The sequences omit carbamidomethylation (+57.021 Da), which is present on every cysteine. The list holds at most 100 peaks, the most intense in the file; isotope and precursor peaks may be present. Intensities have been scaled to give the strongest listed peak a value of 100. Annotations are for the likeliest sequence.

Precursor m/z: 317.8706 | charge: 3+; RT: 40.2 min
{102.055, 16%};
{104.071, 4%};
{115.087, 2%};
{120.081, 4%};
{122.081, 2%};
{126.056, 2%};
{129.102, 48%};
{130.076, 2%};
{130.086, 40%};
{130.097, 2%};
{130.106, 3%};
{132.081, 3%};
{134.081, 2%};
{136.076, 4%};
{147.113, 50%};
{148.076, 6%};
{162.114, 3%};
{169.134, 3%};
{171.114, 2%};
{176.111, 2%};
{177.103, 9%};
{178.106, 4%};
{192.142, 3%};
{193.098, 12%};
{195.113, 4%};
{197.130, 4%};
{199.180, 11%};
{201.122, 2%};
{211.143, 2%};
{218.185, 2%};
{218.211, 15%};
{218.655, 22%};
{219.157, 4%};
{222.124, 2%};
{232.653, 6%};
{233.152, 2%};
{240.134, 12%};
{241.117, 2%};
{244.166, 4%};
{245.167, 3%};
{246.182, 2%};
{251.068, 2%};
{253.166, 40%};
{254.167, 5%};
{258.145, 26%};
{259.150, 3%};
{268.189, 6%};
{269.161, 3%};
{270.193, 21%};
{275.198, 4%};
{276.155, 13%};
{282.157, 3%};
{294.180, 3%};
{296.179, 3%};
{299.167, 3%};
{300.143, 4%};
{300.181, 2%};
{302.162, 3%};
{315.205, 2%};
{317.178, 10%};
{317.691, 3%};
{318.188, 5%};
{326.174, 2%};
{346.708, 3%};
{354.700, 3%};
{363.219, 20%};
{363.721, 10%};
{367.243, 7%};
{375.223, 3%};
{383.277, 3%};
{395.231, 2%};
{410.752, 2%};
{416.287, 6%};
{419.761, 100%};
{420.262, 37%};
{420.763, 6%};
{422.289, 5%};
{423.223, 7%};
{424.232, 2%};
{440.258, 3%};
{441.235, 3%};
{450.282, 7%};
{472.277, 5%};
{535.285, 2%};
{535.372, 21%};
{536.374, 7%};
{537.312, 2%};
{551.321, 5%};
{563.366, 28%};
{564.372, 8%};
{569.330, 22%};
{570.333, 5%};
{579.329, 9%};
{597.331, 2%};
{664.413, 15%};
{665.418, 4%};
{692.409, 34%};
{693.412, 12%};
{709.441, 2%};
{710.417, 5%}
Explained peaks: 102.06 (Imm-E), 129.10 (y1-H2O), 130.09 (y1-NH3), 147.11 (y1), 192.14 (b3++), 199.18 (a2), 258.15 (y2-H2O), 259.15 (y2-H2O 13C), 276.16 (y2), 294.18 (PPV internal), 326.17 (PVE internal), 363.22 (y6++), 363.72 (y6++ 13C), 367.24 (LRP internal), 375.22 (y3), 383.28 (b3), 410.75 (y7-H2O++), 419.76 (y7++), 420.26 (y7++ 13C), 420.76 (y7++ 13C2), 423.22 (PPVE internal), 450.28 (RPPV internal), 472.28 (y4), 551.32 (y5-H2O), 569.33 (y5), 570.33 (y5 13C)
Possible identities:
#1 ILRPPVEK: firm, 99%
PTMs: none; Elemental formula: C44H78N12O11; Theoretical neutral mass: 950.5913 Da; Explained intensity: 50%; Cleavages seen: 7 of 7; Protein: Terminal uridylyltransferase 7 (TUT7, Q5VYS8); Protein's organism: Homo sapiens; Residues whose order the peaks leave open: none

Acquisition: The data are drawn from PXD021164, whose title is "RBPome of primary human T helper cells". The sample is from Homo sapiens. The study maps RNA-binding proteins (the RBPome) of primary T helper cells by UV crosslinking followed by oligo-dT RNA interactome capture and orthogonal organic phase separation. This human RNA interactome capture subset compares UV-crosslinked with non-crosslinked CD4+ T cell blasts cultured under TH0 conditions from separate donors, plus one induced regulatory T cell sample. Experimental condition: material: induced regulatory CD4+ T cells; treatment: UV crosslinking; extract: oligo-dT RNA interactome capture eluate, RNase treated. The sample was digested using trypsin. Precursors were fragmented using HCD; instrument: Q Exactive HF.